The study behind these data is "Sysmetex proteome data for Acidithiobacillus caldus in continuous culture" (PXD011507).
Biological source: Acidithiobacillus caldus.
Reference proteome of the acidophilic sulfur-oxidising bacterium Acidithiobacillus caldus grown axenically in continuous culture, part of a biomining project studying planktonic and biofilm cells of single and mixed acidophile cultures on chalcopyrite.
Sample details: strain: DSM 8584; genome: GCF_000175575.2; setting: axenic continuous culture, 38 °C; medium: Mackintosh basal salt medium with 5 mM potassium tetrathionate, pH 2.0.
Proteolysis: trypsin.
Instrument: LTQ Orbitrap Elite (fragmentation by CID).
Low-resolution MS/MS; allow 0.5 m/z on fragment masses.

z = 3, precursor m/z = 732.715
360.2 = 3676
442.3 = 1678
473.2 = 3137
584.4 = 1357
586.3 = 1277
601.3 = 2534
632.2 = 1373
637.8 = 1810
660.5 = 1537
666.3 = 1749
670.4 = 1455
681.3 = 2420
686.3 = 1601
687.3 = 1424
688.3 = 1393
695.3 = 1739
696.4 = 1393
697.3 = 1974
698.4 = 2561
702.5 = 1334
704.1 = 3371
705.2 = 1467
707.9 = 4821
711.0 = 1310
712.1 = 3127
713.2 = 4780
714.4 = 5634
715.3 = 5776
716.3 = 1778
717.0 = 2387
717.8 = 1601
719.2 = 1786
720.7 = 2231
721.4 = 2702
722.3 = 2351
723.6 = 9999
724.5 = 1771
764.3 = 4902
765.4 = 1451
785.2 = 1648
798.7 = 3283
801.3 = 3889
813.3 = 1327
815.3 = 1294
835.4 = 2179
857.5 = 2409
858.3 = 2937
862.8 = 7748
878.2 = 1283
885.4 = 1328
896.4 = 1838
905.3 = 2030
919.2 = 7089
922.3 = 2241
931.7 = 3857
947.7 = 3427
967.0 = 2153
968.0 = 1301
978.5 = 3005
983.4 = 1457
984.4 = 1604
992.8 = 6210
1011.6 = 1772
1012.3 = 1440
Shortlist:
1. LVFAIHGPFEYSAYQLGQR: 99%
Modified residues: none
Formula: C104H150N26O27
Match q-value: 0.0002
Peak annotations: 360.2 = y3 or b3 | 473.2 = y4 | 601.3 = y5 | 637.8 = b11(2+) | 707.9 = b13-H2O(2+) | 717.0 = b13(2+) | 764.3 = y6 | 765.4 = y6 M+1 | 798.7 = b14(2+) | 835.4 = y7 or b8 | 862.8 = b15(2+) | 919.2 = y16(2+) or b16(2+) | 922.3 = y8 | 947.7 = b17(2+) | 992.8 = y17(2+) | 1011.6 = b18(2+)